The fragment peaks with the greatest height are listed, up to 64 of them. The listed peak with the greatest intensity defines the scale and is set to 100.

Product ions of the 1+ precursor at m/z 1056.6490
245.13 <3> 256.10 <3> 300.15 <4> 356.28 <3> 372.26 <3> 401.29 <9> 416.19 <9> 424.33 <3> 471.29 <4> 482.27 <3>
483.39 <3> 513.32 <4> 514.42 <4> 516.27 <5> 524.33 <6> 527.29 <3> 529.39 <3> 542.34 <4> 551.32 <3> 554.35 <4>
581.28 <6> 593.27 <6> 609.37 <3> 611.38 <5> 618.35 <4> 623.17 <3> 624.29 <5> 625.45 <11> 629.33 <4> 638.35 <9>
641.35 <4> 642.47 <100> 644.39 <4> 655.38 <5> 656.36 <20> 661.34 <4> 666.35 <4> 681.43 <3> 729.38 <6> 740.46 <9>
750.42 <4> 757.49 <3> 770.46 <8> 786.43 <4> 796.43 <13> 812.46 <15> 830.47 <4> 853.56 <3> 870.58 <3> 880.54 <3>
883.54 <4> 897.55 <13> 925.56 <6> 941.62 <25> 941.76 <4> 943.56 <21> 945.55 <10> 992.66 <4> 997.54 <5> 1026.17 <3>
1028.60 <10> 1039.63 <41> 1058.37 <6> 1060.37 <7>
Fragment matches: y_5 at 642.47, prec-NH3 at 1039.63, y_8 at 941.62, b_6 at 656.36, b_7 at 812.46, a_8 at 897.55, y_5-NH3 at 625.45, y_3 at 401.29, b_6-H2O at 638.35, y_6-NH3 at 740.46, b_8 at 925.56, b_3 at 300.15, y_6 at 757.49, y_7-NH3 at 853.56, y_7 at 870.58
What it could be:
1) DALDKIRLI (confident, 99%)
PTMs: none
Molecular formula: C47H85N13O14
Bonds covered: 7 of 8
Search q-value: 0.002
Measured neutral mass: 1055.642 Da

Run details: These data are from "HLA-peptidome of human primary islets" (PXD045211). The sample was prepared from Homo sapiens. Sample conditions: material: pancreatic islets; clinical group: non-diabetic donor; treatment: none (untreated); extract: HLA class I-bound peptides (W6/32 immunoprecipitation). The peptides under study were measured in the absence of a protease digestion step. The mass spectrometer was timsTOF SCP.